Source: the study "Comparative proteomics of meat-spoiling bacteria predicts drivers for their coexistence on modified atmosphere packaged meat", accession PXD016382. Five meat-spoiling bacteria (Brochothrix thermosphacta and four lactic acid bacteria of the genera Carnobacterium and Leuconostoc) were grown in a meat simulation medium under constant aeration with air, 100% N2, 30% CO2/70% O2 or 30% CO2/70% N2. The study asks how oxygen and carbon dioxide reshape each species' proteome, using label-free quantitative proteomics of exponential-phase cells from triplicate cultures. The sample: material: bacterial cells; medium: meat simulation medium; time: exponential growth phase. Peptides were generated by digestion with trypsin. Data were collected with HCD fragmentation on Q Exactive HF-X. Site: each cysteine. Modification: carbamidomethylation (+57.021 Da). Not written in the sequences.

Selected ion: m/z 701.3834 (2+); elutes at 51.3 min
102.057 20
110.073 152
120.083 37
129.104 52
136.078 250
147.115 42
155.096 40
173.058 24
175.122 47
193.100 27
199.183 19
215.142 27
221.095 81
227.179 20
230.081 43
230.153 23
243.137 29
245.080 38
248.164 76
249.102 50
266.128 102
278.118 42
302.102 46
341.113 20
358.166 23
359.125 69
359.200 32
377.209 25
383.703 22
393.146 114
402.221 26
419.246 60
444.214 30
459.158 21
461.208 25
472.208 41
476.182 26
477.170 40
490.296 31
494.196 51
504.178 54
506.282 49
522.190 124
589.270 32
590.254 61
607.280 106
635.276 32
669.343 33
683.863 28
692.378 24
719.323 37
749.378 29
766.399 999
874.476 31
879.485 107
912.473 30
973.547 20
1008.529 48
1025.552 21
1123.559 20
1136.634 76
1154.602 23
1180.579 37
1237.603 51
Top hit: HQGLFDTIIETK
P(correct): 0.85
Not ruled out: something else (0.15)
Mods: none; Chemical formula: C63H100N16O20; Share of listed intensity explained: 22%; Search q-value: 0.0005; Protein: ATP synthase subunit alpha (atpA, A0A1D2K0N9); Location: 468-479; Protein's organism: Brochothrix thermosphacta; Specificity: one end was not made by the enzyme; Stretches of unproven order: H1-Q2, G3-I8
Fragment matches:
110.073 → imm H
266.128 → b2
248.164 → y2
1136.634 → y10
129.104 → y1-H2O
249.102 → b2-NH3
1008.529 → b9-NH3
147.115 → y1
120.083 → imm F
359.200 → y3-H2O
490.296 → y4
912.473 → b8
377.209 → y3
692.378 → precursor-H2O²⁺
1154.602 → b10
230.153 → y2-H2O
1025.552 → b9
102.057 → imm E